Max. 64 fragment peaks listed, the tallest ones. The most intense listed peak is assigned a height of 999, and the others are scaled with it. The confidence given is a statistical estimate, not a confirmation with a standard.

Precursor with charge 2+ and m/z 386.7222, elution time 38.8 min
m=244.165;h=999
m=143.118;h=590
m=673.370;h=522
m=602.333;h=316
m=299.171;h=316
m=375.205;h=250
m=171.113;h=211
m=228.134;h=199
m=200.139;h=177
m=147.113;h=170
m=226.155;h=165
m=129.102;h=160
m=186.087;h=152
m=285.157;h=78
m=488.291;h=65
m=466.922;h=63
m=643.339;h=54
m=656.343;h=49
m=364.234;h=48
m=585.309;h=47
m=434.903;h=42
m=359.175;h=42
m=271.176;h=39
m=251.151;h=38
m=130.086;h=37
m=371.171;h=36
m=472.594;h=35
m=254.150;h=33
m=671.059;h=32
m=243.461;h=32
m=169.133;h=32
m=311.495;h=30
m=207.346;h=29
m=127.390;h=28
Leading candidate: VANIMPK
How sure: 99%
Molecular formula: C34H61N9O9S | From protein: Midasin (LOC113494871, A0A7E5VLK3) | Residues: 4200-4206
Ion assignments: y2+ at 244.165, a2+ at 143.118, y6+ at 673.370, y5+ at 602.333, ANI internal at 299.171, y3+ at 375.205, b2+ at 171.113, NI internal at 228.134, NI-CO internal at 200.139, y1+ at 147.113, y2-H2O+ at 226.155, y1-H2O+ at 129.102, AN internal at 186.087, b3+ at 285.157, y4+ at 488.291, y6-NH3+ at 656.343, y5-NH3+ at 585.309, NIM internal at 359.175, y1-NH3+ at 130.086

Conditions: The biological material was derived from Trichoplusia ni. Sample conditions: strain: High Five cells; material: purified recombinant human UBR4/KCMF1/CALM1 complex with copurified insect proteins; extract: HisTrap affinity and size-exclusion purification. Enzyme used for proteolysis: trypsin. Instrument: Orbitrap Exploris 480 (fragmentation by HCD).